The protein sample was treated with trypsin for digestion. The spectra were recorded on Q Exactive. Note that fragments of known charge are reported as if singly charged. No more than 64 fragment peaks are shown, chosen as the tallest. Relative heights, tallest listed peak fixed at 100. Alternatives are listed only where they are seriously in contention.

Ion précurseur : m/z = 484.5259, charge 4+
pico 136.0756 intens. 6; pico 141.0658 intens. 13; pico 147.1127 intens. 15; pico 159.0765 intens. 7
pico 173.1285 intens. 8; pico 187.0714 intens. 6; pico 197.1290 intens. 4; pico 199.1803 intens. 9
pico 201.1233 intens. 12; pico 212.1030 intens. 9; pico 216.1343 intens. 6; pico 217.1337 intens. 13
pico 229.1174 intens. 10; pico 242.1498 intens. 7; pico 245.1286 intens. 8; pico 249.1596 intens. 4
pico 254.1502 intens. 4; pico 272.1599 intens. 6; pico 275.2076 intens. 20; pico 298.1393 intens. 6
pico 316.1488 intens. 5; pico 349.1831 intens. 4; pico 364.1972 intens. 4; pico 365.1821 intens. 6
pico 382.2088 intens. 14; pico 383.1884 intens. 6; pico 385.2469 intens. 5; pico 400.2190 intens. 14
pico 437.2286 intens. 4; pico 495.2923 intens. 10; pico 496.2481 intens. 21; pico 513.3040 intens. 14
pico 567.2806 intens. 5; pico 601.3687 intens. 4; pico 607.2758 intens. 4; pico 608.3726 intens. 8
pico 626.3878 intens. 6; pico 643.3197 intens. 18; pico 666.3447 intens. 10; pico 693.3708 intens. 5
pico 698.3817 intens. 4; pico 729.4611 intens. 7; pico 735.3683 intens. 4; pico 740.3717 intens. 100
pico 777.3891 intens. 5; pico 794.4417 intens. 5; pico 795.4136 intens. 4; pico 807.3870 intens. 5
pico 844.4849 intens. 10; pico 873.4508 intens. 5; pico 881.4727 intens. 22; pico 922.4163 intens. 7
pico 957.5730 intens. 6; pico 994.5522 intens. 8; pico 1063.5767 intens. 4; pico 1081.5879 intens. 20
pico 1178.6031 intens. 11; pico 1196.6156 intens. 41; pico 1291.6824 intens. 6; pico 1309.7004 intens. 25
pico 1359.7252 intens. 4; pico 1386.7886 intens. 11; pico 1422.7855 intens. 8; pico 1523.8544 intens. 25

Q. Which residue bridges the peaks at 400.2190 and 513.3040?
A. The gap comes to 113.0850. The residue that fits is leucine or isoleucine (L/I), residue mass 113.0841.

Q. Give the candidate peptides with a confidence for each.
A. QLSAILLDSLSKFEDKK (confidence 99%)

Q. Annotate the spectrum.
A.
y1 147.1127
b2 242.1498
int. LSA-H2O 254.1502
int. LSA 272.1599
y2 275.2076
int. LDS-H2O 298.1393
int. LDS 316.1488
b4-H2O 382.2088
b4-NH3 383.1884
int. LSAI 385.2469
b4 400.2190
b5-H2O 495.2923
b5 513.3040
b6-H2O 608.3726
b6 626.3878
y5 666.3447
y6 794.4417
y7 881.4727
y8 994.5522
y9-H2O 1063.5767
y9 1081.5879
y10-H2O 1178.6031
y10 1196.6156
y11-H2O 1291.6824
y11 1309.7004
y12 1422.7855

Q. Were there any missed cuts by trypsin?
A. The peptide has 2, after K12 and K16.

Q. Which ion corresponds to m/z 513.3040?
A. What appears at m/z 513.3040 is b5, namely the first 5 residues (QLSAI), charge 1+.

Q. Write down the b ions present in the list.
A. b2, b4, b5 and b6.